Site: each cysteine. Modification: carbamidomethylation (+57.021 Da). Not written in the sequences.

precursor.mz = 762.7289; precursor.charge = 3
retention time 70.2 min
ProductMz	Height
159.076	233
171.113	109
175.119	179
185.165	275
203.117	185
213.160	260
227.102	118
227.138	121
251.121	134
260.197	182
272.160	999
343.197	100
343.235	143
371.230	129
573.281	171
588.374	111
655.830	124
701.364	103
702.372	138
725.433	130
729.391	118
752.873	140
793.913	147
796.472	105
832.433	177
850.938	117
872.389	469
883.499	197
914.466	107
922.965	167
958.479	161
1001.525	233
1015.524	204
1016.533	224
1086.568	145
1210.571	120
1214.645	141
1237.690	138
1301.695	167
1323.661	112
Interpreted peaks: {"b3+": 272.160, "int. LV-CO": 185.165, "int. LV": 213.160, "b2+": 159.076, "y8+": 883.499, "y2+": 260.197, "y19++": 922.965, "y12+": 1301.695, "y20++": 958.479, "y15++": 793.913, "a4+": 343.235, "y11+": 1214.645, "y12-CH4SO+": 1237.690, "y6+": 725.433, "b4+": 371.230, "y17++": 850.938, "y5+": 588.374, "int. GL": 171.113, "y7+": 796.472}
Hits:
#1 TGLVAGSGGPSTSAM[Oxidation]LSAHQTVLK [secure]
Chemical formula: C96H164N28O34S
Mass error: -1.6 ppm
Backbone bonds with an ion: 13 of 23
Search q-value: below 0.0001
From protein: 3-oxoacyl-[acyl-carrier-protein] synthase 1 (fabB, Q5LKE1)
Residues: 98-121

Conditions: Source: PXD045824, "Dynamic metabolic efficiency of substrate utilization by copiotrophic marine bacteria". The study's record names Alteromonas macleodii and Ruegeria pomeroyi DSS-3. Recorded for this sample: strain: DSS-3; material: cells; medium: glucose + acetate. The proteins underwent trypsin digestion. Spectra from Orbitrap Fusion.